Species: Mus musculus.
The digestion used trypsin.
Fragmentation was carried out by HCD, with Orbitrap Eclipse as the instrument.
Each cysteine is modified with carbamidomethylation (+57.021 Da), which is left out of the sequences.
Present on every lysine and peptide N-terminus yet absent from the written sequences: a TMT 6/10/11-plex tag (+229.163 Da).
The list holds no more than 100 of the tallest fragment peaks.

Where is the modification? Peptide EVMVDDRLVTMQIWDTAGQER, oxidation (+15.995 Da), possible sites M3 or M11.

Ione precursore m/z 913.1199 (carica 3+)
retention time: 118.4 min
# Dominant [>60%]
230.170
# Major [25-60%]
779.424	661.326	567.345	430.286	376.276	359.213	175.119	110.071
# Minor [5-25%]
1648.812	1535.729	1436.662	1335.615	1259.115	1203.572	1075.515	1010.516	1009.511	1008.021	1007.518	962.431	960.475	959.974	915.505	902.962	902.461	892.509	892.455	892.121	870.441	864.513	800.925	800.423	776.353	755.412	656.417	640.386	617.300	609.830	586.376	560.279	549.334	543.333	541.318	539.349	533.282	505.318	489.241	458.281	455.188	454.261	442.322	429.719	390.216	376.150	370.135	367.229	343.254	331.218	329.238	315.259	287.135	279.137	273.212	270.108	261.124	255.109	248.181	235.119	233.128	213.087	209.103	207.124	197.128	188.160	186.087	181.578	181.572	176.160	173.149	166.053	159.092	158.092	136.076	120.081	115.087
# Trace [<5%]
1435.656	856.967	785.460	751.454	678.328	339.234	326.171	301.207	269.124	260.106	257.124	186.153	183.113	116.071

The assignment to M3 agrees with y15^2+ at 902.461, y16^2+ at 959.974 and y12 at 1435.656, while the assignment to M11 does not. M3 carries the modification: EVM(+15.99)VDDRLVTMQIWDTAGQER.

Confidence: very strong, 98%
Peaks accounted for: tag ion 230.170, y6 661.326, b1 359.213, y1 175.119, a2 430.286, a1 331.218, b5-CH4SO 755.412, b2 458.281, imm. W 159.092, b3-CH4SO 541.318, y8 962.431, y15^2+ 13C 902.962, y7 776.353, b6-CH4SO 870.441, y1-NH3 158.092, y5 560.279, y2-NH3 287.135, b4-CH4SO 640.386, y16^2+ 959.974, y9 1075.515, y15^2+ 902.461, y10 1203.572, y4 489.241, y12 1435.656, int(AGQ) 257.124